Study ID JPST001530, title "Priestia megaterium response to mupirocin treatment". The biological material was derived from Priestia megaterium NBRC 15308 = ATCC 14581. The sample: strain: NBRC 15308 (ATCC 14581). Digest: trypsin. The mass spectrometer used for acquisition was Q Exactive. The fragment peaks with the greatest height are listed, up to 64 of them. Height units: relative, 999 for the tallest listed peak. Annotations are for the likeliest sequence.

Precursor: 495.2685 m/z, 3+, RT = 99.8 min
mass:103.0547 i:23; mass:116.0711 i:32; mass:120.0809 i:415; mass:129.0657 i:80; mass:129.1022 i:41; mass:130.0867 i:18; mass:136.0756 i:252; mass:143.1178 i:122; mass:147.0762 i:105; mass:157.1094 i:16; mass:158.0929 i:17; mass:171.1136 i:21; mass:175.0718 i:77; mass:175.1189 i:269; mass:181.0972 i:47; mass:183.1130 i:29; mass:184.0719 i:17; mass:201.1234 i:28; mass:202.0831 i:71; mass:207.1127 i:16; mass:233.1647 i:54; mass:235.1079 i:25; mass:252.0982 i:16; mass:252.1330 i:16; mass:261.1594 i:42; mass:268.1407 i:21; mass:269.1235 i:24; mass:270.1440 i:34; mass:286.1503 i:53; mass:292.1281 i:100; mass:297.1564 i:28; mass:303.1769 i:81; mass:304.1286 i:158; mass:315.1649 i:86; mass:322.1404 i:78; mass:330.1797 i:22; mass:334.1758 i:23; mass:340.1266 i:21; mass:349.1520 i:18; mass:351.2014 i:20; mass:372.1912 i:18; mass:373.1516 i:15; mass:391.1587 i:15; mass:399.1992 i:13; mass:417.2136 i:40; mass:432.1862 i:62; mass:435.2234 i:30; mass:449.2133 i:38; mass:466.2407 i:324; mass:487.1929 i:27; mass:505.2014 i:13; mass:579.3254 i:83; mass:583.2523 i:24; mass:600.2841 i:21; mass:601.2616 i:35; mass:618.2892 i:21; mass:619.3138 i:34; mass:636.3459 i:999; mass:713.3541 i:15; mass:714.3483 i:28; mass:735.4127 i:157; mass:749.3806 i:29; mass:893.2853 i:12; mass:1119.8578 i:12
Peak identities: {"175.1189": "y1 +R", "303.1769": "y2 +Q", "466.2407": "y3 +Y", "579.3254": "y4 +L", "636.3459": "y5 +G", "735.4127": "y6 +V", "175.0718": "b2 +SS", "322.1404": "b3 +F", "435.2234": "b4 +L", "749.3806": "b7 +SNL", "157.1094": "y1-H2O", "158.0929": "y1-NH3", "286.1503": "y2-NH3", "449.2133": "y3-NH3", "619.3138": "y5-NH3", "304.1286": "b3-H2O", "417.2136": "b4-H2O", "618.2892": "b6-H2O", "147.0762": "a2", "143.1178": "int. GL-CO", "171.1136": "int. GL", "183.1130": "int. LS-H2O", "184.0719": "int. SN-H2O", "201.1234": "int. LS", "202.0831": "int. SN", "207.1127": "int. SF-CO", "233.1647": "int. FL-CO", "235.1079": "int. SF", "261.1594": "int. FL", "292.1281": "int. YQ", "297.1564": "int. LSN-H2O", "315.1649": "int. LSN", "334.1758": "int. GLY", "120.0809": "F immonium", "136.0756": "Y immonium"}
Rank 1: SSFLSNLVGLYQR, very strong
Chemical formula: C67H106N18O20 | Theoretical neutral mass: 1482.7831 Da | Precursor mass error: +0.4 ppm | Matched intensity: 84% | Bond coverage: 9 of 12 | Protein match: Hexapeptide repeat of succinyl-transferase family protein (BG04_3421, A0A0B6AMZ2) | Taxon: Priestia megaterium | Neutral mass: 1482.784 Da | Order not fixed by the main ion series: S5-L7